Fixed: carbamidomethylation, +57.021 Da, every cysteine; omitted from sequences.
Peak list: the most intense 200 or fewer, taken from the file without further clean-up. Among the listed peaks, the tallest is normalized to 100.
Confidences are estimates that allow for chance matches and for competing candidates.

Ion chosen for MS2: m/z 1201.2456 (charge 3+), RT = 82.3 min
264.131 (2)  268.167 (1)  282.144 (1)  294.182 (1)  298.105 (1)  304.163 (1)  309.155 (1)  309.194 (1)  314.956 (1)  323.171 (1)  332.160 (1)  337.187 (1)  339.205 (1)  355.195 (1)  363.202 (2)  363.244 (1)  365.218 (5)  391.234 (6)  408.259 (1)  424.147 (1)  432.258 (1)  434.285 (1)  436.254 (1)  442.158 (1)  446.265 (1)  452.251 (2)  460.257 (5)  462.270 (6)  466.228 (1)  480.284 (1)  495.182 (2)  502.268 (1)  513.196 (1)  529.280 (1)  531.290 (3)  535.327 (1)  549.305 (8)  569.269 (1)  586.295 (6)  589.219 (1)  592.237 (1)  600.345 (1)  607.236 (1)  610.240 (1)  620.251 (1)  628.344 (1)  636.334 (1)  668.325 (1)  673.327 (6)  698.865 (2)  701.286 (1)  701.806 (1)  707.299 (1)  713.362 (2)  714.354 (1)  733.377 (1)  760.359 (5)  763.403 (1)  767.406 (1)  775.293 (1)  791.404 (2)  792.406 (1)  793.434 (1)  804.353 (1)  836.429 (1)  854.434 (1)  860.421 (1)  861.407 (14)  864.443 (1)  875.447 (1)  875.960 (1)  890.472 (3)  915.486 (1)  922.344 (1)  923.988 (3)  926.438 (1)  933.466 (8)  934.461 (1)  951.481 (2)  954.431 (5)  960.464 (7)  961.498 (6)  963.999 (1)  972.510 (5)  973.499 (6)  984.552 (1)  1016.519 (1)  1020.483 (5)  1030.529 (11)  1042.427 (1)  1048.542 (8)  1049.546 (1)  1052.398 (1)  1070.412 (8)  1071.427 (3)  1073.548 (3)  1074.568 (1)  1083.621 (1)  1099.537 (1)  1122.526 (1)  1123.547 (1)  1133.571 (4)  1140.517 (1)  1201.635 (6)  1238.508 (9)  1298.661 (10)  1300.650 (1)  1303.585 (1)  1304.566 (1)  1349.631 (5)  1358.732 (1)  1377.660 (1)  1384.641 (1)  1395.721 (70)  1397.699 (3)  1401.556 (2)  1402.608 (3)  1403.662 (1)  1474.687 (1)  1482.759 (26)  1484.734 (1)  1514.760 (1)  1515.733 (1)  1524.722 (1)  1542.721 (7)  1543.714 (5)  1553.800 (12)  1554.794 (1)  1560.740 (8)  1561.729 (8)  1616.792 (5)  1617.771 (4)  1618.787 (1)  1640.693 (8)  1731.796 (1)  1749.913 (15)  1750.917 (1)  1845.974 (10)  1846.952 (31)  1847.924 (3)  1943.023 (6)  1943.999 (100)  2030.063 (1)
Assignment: EEANS[Phospho]PPPPAPAYVASPPPVASPPQIVTSSPNAER (80%)
Neutral mass: 3600.715 Da
Marked peaks:
* 268.167 = int. PVA
* 282.144 = int. SPP
* 294.182 = int. PPV
* 304.163 = y2
* 323.171 = int. PPQ
* 332.160 = int. PAY
* 337.187 = int. PAPA
* 339.205 = int. PQI
* 355.195 = int. VASP
* 363.202 = int. PPPA
* 365.218 = int. PPVA
* 391.234 = int. PPPV
* 436.254 = int. PPQI
* 452.251 = int. PPVAS
* 460.257 = int. PPPPA
* 462.270 = int. PPPVA
* 502.268 = int. PAYVA
* 513.196 = b5-H3PO4
* 531.290 = int. PPPAPA
* 535.327 = int. PPQIV
* 549.305 = int. PPPVAS
* 569.269 = y5-NH3
* 586.295 = y5
* 610.240 = b6-H3PO4
* 673.327 = y6
* 707.299 = b7-H3PO4
* 733.377 = y14-NH3++
* 760.359 = y7
* 804.353 = b8-H3PO4
* 861.407 = y8
* 875.447 = y17++
* 915.486 = y18-NH3++
* 923.988 = y18++
* 960.464 = y9
* 963.999 = y19-NH3++
* 972.510 = y19++
* 1042.427 = a10
* 1052.398 = b10-H2O
* 1070.412 = b10
* 1073.548 = y10
* 1140.517 = b12-H3PO4
* 1238.508 = b12
* 1298.661 = y12
* 1303.585 = b13-H3PO4
* 1395.721 = y13
* 1401.556 = b13
* 1482.759 = y14
* 1553.800 = y15
* 1554.794 = y15 iso1
* 1560.740 = b16-H3PO4
* 1640.693 = b16-H2O
* 1749.913 = y17
* 1750.917 = y17 iso1
* 1846.952 = y18
* 1943.999 = y19

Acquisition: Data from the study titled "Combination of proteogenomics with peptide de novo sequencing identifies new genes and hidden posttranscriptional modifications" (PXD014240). The sample derives from Sordaria macrospora. Experimental condition: strain: R19027 (wild type); genotype: wild type; genome: PRJNA391581; material: mycelium; time: 7 days; medium: BMM liquid medium; method: trypsin digestion, pH 8. The digesting enzyme was trypsin.